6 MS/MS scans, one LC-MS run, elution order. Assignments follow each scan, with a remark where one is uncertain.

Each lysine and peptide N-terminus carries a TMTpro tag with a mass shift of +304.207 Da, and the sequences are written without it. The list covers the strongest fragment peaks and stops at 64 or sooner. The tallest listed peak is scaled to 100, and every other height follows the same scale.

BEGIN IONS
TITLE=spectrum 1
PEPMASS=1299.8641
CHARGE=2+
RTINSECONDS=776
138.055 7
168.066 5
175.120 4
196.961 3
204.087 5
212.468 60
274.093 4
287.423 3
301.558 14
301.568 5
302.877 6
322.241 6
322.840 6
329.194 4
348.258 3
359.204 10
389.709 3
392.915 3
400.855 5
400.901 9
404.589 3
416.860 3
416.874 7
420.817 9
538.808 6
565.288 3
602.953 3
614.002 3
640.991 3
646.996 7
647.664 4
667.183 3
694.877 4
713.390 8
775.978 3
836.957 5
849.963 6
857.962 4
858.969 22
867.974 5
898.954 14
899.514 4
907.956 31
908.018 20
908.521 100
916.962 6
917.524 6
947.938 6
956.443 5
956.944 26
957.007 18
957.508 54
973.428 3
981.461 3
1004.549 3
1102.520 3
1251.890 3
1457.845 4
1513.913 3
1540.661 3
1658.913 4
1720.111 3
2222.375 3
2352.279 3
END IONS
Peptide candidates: no confident match

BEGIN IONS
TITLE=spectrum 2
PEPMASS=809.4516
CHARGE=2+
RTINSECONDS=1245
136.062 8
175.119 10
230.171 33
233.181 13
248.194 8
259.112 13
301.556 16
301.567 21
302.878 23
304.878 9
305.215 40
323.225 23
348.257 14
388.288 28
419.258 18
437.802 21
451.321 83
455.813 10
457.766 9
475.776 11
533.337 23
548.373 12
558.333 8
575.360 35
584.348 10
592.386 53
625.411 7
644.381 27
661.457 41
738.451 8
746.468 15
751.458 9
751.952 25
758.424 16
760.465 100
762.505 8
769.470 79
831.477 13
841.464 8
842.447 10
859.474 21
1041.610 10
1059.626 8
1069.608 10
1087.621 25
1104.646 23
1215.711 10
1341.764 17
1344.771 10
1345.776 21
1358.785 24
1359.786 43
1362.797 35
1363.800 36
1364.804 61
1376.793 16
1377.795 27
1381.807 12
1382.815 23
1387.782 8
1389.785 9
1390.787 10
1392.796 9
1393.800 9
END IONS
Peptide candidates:
  NRS[Phospho]NTPIK	fairly high, 90%
Modified residues: phosphorylation on S3
Intensity explained: 29%
What each peak is: 305.215 -> cleaved tag, 419.258 -> b1+, 451.321 -> y1+, 558.333 -> b2-NH3+, 575.360 -> b2+, 644.381 -> b3-H3PO4+, 661.457 -> y3+, 758.424 -> b4-H3PO4+, 760.465 -> parent-H3PO4++, 762.505 -> y4+, 859.474 -> b5-H3PO4+, 1069.608 -> b7-H3PO4+

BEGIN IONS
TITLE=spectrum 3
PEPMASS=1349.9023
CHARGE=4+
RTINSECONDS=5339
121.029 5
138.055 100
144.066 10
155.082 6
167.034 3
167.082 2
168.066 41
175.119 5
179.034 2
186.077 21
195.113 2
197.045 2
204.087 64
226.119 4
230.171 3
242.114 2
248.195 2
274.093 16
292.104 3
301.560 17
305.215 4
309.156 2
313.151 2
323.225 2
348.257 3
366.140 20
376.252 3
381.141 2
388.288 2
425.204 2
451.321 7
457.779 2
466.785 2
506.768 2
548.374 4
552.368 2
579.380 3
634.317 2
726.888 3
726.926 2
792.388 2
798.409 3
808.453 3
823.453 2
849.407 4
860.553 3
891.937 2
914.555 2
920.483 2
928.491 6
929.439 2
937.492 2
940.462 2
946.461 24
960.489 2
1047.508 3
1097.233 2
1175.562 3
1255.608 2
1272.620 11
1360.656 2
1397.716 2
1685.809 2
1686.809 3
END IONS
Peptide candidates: no reliable match

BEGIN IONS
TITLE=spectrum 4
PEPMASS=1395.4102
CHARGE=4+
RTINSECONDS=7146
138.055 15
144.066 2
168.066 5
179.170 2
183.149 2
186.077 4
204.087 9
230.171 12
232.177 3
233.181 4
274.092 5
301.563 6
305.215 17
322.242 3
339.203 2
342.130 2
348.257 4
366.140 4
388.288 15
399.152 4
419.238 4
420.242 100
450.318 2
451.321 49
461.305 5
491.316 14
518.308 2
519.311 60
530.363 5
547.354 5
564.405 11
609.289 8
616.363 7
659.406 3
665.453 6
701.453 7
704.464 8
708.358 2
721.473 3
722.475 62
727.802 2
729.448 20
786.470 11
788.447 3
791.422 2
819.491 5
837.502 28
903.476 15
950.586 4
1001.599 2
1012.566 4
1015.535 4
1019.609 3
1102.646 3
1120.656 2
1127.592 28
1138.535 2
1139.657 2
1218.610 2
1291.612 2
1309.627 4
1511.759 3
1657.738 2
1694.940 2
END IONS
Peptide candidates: not identified

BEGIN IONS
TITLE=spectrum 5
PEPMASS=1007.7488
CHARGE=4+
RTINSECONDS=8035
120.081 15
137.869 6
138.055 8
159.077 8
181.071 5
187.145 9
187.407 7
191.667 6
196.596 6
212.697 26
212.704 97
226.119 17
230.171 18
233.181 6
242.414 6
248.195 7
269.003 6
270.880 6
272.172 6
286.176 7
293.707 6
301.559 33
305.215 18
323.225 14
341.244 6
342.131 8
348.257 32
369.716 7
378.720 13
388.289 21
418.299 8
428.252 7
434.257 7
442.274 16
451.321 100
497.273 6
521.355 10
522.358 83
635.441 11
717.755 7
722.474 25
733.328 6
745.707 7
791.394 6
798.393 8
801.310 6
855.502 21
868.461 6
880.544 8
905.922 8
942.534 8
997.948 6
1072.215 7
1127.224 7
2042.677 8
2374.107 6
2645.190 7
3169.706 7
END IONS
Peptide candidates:
  HLSNVSS[Phospho]TGS[Phospho]IDM[Oxidation]VDSPQLATLADEVSASLAK	very low, 25%
  HLSNVSS[Phospho]T[Phospho]GSIDM[Oxidation]VDSPQLATLADEVSASLAK	very low, 15%
  HLSNVSST[Phospho]GS[Phospho]IDM[Oxidation]VDSPQLATLADEVSASLAK	very low, 15%
  HLSNVSS[Phospho]TGSIDM[Oxidation]VDS[Phospho]PQLATLADEVSASLAK	very low, 10%
Positional isomers that this scan does not fully resolve.
What each peak is, taking the likeliest candidate: 286.176 -> internal LAT, 305.215 -> cleaved tag, 369.716 -> b4-H2O++, 378.720 -> b4++, 428.252 -> b5++, 442.274 -> b1+, 451.321 -> y1+, 522.358 -> y2+, 635.441 -> y3+, 722.474 -> y4+, 855.502 -> b5+, 880.544 -> y6+, 905.922 -> b14-H3PO4++, 942.534 -> b6+

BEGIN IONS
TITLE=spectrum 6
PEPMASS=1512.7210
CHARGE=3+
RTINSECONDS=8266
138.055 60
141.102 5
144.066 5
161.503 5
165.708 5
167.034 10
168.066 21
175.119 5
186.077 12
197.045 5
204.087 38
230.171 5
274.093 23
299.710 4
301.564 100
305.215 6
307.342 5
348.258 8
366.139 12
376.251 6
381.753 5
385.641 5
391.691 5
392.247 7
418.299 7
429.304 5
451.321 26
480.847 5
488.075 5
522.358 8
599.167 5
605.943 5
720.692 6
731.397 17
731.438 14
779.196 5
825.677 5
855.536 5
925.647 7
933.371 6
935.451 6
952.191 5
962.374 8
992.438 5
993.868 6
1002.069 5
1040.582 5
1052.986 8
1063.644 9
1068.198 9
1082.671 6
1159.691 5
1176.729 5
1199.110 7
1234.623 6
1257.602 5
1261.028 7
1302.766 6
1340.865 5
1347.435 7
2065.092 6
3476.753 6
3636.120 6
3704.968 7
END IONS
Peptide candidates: not identified

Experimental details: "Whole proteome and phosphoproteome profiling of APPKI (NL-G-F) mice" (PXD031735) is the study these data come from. Origin (species): Mus musculus. Recorded for this sample: material: brain. Peptides were produced with trypsin as the protease. How were the spectra acquired? On Q Exactive HF, using HCD.